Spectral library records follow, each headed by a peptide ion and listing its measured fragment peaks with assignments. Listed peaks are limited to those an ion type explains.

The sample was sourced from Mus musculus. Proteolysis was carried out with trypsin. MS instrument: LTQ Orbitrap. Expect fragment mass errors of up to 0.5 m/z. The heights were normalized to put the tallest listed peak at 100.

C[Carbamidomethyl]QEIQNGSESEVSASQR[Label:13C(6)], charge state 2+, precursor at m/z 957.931
```text
396.4; 28 (y3),
401.2; 7 (b3-NH3),
418.2; 18 (b3),
467.4; 14 (y4),
531.3; 12 (b4),
554.4; 100 (y5),
653.6; 32 (y6),
756.4; 8 (b6-NH3),
764.7; 7 (y7-H2O),
813.5; 15 (b7-NH3),
869.5; 49 (y8),
948.9; 36 (p-H2O^2),
998.6; 17 (y9),
1028.7; 7 (b9-H2O),
1046.4; 12 (b9),
1085.6; 7 (y10),
1142.4; 57 (y11),
1245.7; 17 (b11-NH3),
1256.6; 64 (y12),
1361.7; 41 (b12),
1367.8; 29 (y13-NH3),
1384.8; 42 (y13),
1448.6; 8 (b13),
1498.0; 25 (y14),
1519.7; 18 (b14),
1626.7; 12 (y15)
```
Certainty: confident